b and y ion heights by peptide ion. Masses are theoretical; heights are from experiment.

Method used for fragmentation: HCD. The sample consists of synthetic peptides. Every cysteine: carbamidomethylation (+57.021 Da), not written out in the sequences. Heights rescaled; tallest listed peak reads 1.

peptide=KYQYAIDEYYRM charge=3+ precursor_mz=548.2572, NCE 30
150.058: 0.220 "y(1)",
292.166: 0.030 "b(2)",
306.159: 0.180 "y(2)",
316.647: 0.060 "y(4)(2+)",
327.666: 0.090 "b(5)(2+)",
420.224: 0.220 "b(3)",
441.721: 0.040 "b(7)(2+)",
469.223: 0.760 "y(3)",
583.287: 0.410 "b(4)",
612.274: 0.030 "y(9)(2+)",
632.286: 0.850 "y(4)",
654.325: 0.990 "b(5)",
761.329: 0.470 "y(5)",
767.409: 0.250 "b(6)",
876.356: 1.000 "y(6)",
882.436: 0.220 "b(7)",
989.440: 0.120 "y(7)",
1011.478: 0.100 "b(8)"

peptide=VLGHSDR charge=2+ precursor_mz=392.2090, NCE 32
175.119: 0.300 "y(1)",
213.160: 0.080 "b(2)",
257.622: 0.380 "y(4)(2+)",
286.133: 0.350 "y(5)(2+)",
290.146: 0.040 "y(2)",
342.675: 0.250 "y(6)(2+)",
377.178: 0.310 "y(3)",
514.237: 0.130 "y(4)",
571.258: 1.000 "y(5)",
684.342: 0.250 "y(6)"

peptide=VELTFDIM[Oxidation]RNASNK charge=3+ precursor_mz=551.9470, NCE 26
147.113: 0.020 "y(1)",
229.118: 0.400 "b(2)",
261.156: 0.010 "y(2)",
342.202: 0.040 "b(3)",
348.188: 0.010 "y(3)",
443.250: 0.020 "b(4)",
475.248: 0.040 "y(8)(2+)",
532.761: 0.050 "y(9)(2+)",
533.268: 0.030 "y(5)",
606.296: 0.170 "y(10)(2+)",
656.819: 0.380 "y(11)(2+)",
705.345: 0.020 "b(6)",
713.361: 1.000 "y(12)(2+)",
777.883: 0.280 "y(13)(2+)"

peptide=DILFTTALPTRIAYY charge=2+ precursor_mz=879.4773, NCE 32
182.081: 0.080 "y(1)",
229.118: 0.720 "b(2)",
342.202: 0.630 "b(3)",
345.145: 0.240 "y(2)",
489.271: 0.130 "b(4)",
534.298: 0.030 "y(9)(2+)",
590.318: 0.050 "b(5)",
615.348: 0.030 "b(11)(2+)",
685.367: 0.040 "y(5)",
691.366: 0.020 "b(6)",
762.403: 0.070 "b(7)",
786.414: 0.020 "y(6)",
875.487: 0.020 "b(8)",
883.467: 1.000 "y(7)",
996.551: 0.310 "y(8)",
1067.588: 0.200 "y(9)",
1168.636: 0.210 "y(10)",
1229.689: 0.020 "b(11)",
1269.684: 0.260 "y(11)",
1342.773: 0.020 "b(12)",
1413.810: 0.100 "b(13)",
1416.752: 0.120 "y(12)",
1529.836: 0.020 "y(13)"

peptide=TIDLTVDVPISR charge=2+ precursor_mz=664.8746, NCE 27
175.119: 0.040 "y(1)",
215.139: 0.460 "b(2)",
262.151: 0.030 "y(2)",
330.166: 0.820 "b(3)",
443.250: 0.120 "b(4)",
472.288: 0.520 "y(4)",
544.298: 0.080 "b(5)",
571.356: 0.470 "y(5)",
686.383: 0.750 "y(6)",
758.393: 0.050 "b(7)",
785.452: 0.670 "y(7)",
857.461: 0.010 "b(8)",
886.499: 0.960 "y(8)",
999.583: 0.240 "y(9)",
1114.610: 1.000 "y(10)"

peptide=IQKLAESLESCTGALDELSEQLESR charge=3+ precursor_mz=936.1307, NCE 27
175.119: 0.080 "y(1)",
242.150: 0.190 "b(2)",
262.151: 0.310 "y(2)",
370.245: 0.060 "b(3)",
391.194: 0.260 "y(3)",
442.266: 0.060 "b(8)(2+)",
481.251: 0.020 "y(8)(2+)",
483.329: 0.090 "b(4)",
504.278: 0.220 "y(4)",
506.787: 0.030 "b(9)(2+)",
550.303: 0.030 "b(10)(2+)",
554.366: 0.090 "b(5)",
630.319: 0.010 "b(11)(2+)",
632.336: 0.270 "y(5)",
659.828: 0.020 "y(11)(2+)",
680.842: 0.030 "b(12)(2+)",
683.409: 0.140 "b(6)",
709.353: 0.040 "b(13)(2+)",
744.872: 0.090 "b(14)(2+)",
761.379: 0.300 "y(6)",
770.441: 0.070 "b(7)",
774.381: 0.020 "y(14)(2+)",
801.414: 0.040 "b(15)(2+)",
848.411: 1.000 "y(7)",
854.396: 0.010 "y(15)(2+)",
858.927: 0.090 "b(16)(2+)",
883.525: 0.080 "b(8)",
897.912: 0.020 "y(16)(2+)",
923.449: 0.060 "b(17)(2+)",
961.495: 0.420 "y(8)",
979.991: 0.020 "b(18)(2+)",
1012.567: 0.130 "b(9)",
1023.507: 0.010 "b(19)(2+)",
1090.537: 0.280 "y(9)",
1099.599: 0.050 "b(10)",
1205.564: 0.640 "y(10)",
1208.599: 0.020 "b(22)(2+)",
1259.630: 0.030 "b(11)",
1283.121: 0.020 "y(23)(2+)",
1318.649: 0.260 "y(11)",
1360.678: 0.040 "b(12)",
1389.686: 0.070 "y(12)",
1417.699: 0.020 "b(13)",
1446.707: 0.130 "y(13)",
1488.736: 0.060 "b(14)",
1547.755: 0.050 "y(14)",
1601.820: 0.020 "b(15)",
1794.817: 0.010 "y(16)"

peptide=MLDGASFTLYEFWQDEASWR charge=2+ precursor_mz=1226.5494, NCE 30
175.119: 0.480 "y(1)",
245.132: 0.200 "b(2)",
360.159: 0.280 "b(3)",
361.198: 0.260 "y(2)",
417.180: 0.080 "b(4)",
448.230: 0.640 "y(3)",
488.217: 0.180 "b(5)",
519.267: 0.660 "y(4)",
575.249: 0.100 "b(6)",
648.310: 0.960 "y(5)",
722.318: 0.080 "b(7)",
763.337: 0.660 "y(6)",
823.365: 0.200 "b(8)",
891.396: 0.840 "y(7)",
936.450: 0.080 "b(9)",
1077.475: 1.000 "y(8)",
1224.543: 0.980 "y(9)",
1353.586: 0.760 "y(10)",
1516.649: 1.000 "y(11)",
1629.733: 0.300 "y(12)",
1730.781: 0.200 "y(13)"

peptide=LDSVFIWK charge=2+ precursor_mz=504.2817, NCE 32
147.113: 0.230 "y(1)",
229.118: 0.570 "b(2)",
316.150: 0.120 "b(3)",
333.192: 1.000 "y(2)",
446.276: 0.260 "y(3)",
562.287: 0.130 "b(5)",
593.345: 0.550 "y(4)",
692.413: 0.130 "y(5)",
779.445: 0.840 "y(6)",
894.472: 0.840 "y(7)"

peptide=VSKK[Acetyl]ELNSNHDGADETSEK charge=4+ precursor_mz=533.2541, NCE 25
147.113: 0.020 "y(1)",
187.108: 0.040 "b(2)",
232.621: 0.010 "y(4)(2+)",
363.187: 0.030 "y(3)",
364.221: 0.050 "b(6)(2+)",
421.243: 0.010 "b(7)(2+)",
432.218: 0.080 "b(11)(3+)",
451.225: 0.040 "b(12)(3+)",
464.235: 0.080 "y(4)",
474.904: 0.010 "b(13)(3+)",
476.199: 0.020 "y(9)(2+)",
506.222: 0.010 "y(14)(3+)",
513.246: 0.040 "b(14)(3+)",
544.728: 0.020 "y(10)(2+)",
556.260: 0.040 "b(15)(3+)",
590.309: 0.020 "b(10)(2+)",
593.278: 0.040 "y(5)",
614.351: 0.030 "b(5)",
645.266: 0.120 "y(12)(2+)",
648.636: 0.140 "y(17)(3+)",
677.647: 1.000 "y(18)(3+)",
702.287: 0.220 "y(13)(2+)",
708.305: 0.050 "y(6)",
711.852: 0.030 "b(13)(2+)",
727.435: 0.020 "b(6)",
758.829: 0.060 "y(14)(2+)",
769.366: 0.060 "b(14)(2+)",
823.350: 0.010 "y(15)(2+)",
833.887: 0.040 "b(15)(2+)",
836.363: 0.060 "y(8)",
908.403: 0.030 "y(16)(2+)",
951.390: 0.030 "y(9)"

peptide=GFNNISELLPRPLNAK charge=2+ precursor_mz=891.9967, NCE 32
147.113: 0.060 "y(1)",
205.097: 0.090 "b(2)",
218.150: 0.030 "y(2)",
319.140: 0.070 "b(3)",
332.193: 0.030 "y(3)",
433.183: 0.220 "b(4)",
542.330: 0.090 "y(5)",
546.267: 0.140 "b(5)",
619.367: 0.030 "y(11)(2+)",
633.299: 0.020 "b(6)",
675.909: 0.030 "y(12)(2+)",
698.431: 0.040 "y(6)",
732.930: 0.040 "y(13)(2+)",
762.342: 0.030 "b(7)",
789.952: 0.030 "y(14)(2+)",
795.484: 0.830 "y(7)",
875.426: 0.040 "b(8)",
908.568: 0.350 "y(8)",
988.510: 0.020 "b(9)",
1021.652: 0.260 "y(9)",
1150.694: 0.230 "y(10)",
1237.726: 1.000 "y(11)",
1241.664: 0.030 "b(11)",
1350.810: 0.130 "y(12)",
1451.801: 0.020 "b(13)",
1464.853: 0.040 "y(13)"

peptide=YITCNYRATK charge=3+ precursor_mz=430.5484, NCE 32
147.113: 0.360 "y(1)",
248.160: 0.100 "y(2)",
277.155: 0.090 "b(2)",
319.198: 0.060 "y(3)",
319.685: 0.010 "y(5)(2+)",
376.706: 0.050 "y(6)(2+)",
456.721: 0.550 "y(7)(2+)",
475.299: 0.100 "y(4)",
507.245: 1.000 "y(8)(2+)",
563.787: 0.160 "y(9)(2+)",
638.362: 0.250 "y(5)",
752.405: 0.830 "y(6)",
912.436: 0.360 "y(7)",
1013.483: 0.130 "y(8)"

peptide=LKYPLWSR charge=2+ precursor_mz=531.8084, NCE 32
175.119: 0.040 "y(1)",
242.186: 0.290 "b(2)",
262.151: 0.020 "y(2)",
329.687: 0.090 "y(5)(2+)",
405.250: 0.280 "b(3)",
411.219: 0.070 "y(6)(2+)",
448.230: 0.040 "y(3)",
475.266: 0.070 "y(7)(2+)",
561.314: 0.050 "y(4)",
658.367: 1.000 "y(5)",
821.430: 0.780 "y(6)",
949.525: 0.020 "y(7)"

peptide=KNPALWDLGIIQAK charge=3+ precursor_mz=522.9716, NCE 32
147.113: 0.040 "y(1)",
218.150: 0.110 "y(2)",
243.145: 0.050 "b(2)",
286.692: 0.010 "y(5)(2+)",
346.208: 0.160 "y(3)",
355.703: 0.040 "b(6)(2+)",
371.745: 0.030 "y(7)(2+)",
411.235: 0.100 "b(4)",
413.216: 0.020 "b(7)(2+)",
459.293: 0.460 "y(4)",
522.298: 0.010 "y(9)(2+)",
524.319: 0.420 "b(5)",
572.377: 0.160 "y(5)",
629.398: 1.000 "y(6)",
710.398: 0.060 "b(6)",
742.482: 0.200 "y(7)",
825.425: 0.630 "b(7)",
857.509: 0.170 "y(8)",
995.531: 0.080 "b(9)",
1043.588: 0.010 "y(9)",
1108.615: 0.010 "b(10)"

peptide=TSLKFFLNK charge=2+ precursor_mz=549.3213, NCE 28
147.113: 0.590 "y(1)",
189.087: 0.630 "b(2)",
261.156: 0.810 "y(2)",
302.171: 0.070 "b(3)",
374.240: 0.260 "y(3)",
398.739: 0.210 "y(6)(2+)",
430.266: 0.130 "b(4)",
455.281: 0.660 "y(7)(2+)",
498.797: 0.770 "y(8)(2+)",
521.308: 0.360 "y(4)",
577.334: 0.260 "b(5)",
668.377: 1.000 "y(5)",
724.403: 0.250 "b(6)",
796.472: 0.650 "y(6)",
837.487: 0.290 "b(7)",
909.556: 0.390 "y(7)",
951.530: 0.110 "b(8)",
996.588: 0.070 "y(8)"